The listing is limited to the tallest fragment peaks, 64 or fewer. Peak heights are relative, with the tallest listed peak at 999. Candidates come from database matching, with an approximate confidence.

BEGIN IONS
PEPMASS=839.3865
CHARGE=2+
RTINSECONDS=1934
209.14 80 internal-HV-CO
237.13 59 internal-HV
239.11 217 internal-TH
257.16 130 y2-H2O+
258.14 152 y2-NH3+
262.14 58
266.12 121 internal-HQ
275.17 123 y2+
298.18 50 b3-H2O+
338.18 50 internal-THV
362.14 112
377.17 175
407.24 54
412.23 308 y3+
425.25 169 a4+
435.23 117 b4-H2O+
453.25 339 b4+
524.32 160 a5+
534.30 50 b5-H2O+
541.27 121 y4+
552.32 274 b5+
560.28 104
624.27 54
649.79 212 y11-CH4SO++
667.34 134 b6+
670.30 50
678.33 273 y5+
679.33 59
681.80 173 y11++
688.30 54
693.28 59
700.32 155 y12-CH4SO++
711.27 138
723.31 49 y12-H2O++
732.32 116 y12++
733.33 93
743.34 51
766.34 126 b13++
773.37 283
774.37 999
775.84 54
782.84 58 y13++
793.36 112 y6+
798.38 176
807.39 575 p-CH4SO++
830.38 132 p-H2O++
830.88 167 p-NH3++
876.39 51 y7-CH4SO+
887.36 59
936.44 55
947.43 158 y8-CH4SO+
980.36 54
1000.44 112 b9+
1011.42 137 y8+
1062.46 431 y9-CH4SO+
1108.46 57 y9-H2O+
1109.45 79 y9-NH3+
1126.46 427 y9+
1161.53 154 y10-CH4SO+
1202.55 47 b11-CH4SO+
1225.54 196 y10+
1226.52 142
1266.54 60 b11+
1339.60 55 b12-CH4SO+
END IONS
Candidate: LTTHVDAM(ox)DHEHQK
Confidence: 99%
Chemical formula: C69H108N22O25S
Calculated mass: 1676.7577 Da
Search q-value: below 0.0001

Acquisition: Conditions of this sample: organism: Bdellovibrio bacteriovorus; material: cells; extract: whole cell extract; method: Q Exactive, HCD, 120 min gradient. Proteins were subjected to digestion with trypsin. Fragmentation used: HCD.